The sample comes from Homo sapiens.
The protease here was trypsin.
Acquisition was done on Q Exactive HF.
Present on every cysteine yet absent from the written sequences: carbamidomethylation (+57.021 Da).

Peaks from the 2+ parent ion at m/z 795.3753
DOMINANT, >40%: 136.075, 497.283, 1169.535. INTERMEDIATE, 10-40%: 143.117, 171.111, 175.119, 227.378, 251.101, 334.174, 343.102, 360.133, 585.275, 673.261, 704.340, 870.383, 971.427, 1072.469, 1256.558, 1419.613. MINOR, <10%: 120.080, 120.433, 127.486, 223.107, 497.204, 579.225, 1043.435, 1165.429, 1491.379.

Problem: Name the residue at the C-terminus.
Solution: It is arginine (R).

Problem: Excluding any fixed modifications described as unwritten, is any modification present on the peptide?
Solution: No modifications to list.

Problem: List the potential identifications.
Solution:
  AVYSPTTEEDPGPAR - very strong, 99%

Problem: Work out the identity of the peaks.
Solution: immonium Y (136.075) | a2 (143.117) | b2 (171.111) | y1 (175.119) | int YS-CO (223.107) | int YS (251.101) | b3 (334.174) | y5 (497.283) | y11(2+) (585.275) | int PTTEED (673.261) | y8 (870.383) | y9 (971.427) | y10 (1072.469) | y11 (1169.535) | y12 (1256.558) | y13 (1419.613)